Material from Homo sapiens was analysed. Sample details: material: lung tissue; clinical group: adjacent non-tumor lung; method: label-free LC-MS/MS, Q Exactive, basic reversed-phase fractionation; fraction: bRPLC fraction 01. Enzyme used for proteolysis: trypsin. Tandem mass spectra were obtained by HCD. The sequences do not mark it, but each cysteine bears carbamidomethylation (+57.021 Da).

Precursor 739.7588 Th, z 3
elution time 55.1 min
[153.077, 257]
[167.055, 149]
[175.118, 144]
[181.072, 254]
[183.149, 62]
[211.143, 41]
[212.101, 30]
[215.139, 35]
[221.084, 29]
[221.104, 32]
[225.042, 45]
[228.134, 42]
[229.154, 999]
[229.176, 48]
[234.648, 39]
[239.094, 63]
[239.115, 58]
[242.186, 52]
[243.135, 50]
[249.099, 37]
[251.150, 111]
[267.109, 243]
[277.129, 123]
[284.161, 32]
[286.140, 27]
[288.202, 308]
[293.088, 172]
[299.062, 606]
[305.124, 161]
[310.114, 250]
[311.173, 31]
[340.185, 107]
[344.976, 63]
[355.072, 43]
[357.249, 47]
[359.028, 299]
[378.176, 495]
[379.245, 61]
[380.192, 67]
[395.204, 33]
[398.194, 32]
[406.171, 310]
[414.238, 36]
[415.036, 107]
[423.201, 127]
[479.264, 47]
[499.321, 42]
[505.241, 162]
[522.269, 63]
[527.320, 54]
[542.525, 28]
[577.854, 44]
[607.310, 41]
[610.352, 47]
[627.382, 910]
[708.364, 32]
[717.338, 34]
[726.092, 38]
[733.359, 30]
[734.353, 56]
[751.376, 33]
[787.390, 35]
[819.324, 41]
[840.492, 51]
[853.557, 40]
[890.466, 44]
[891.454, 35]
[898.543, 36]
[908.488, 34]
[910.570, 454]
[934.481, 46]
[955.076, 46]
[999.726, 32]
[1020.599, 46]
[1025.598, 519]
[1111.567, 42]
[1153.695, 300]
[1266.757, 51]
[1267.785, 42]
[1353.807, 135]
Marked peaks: {"153.077": "a1", "175.118": "y1", "181.072": "b1", "183.149": "internal IP-CO", "211.143": "internal IP", "212.101": "b3^2", "215.139": "internal TL", "228.134": "internal VQ", "242.186": "internal LK", "243.135": "internal EI", "286.140": "internal DGL", "288.202": "y2", "310.114": "b2", "340.185": "internal PLE", "395.204": "a3", "423.201": "b3", "522.269": "b4", "610.352": "y5-NH3", "627.382": "y5", "733.359": "b6-H2O", "734.353": "b6-NH3", "751.376": "b6", "853.557": "y7", "910.570": "y8", "1025.598": "y9", "1153.695": "y10", "1266.757": "y11", "1353.807": "y12"}
Rank 1: [+43.0058]-HEIVQTLSLKDGLIPLEIR (firm, 99%)
Mods: carbamylation on the N-terminus; Calculated monoisotopic mass: 2216.2529 Da; Intensity explained: 44%; Bond coverage: 14 of 18; Protein's organism: Homo sapiens; Stretches of unproven order: Q5-T6, P15-E17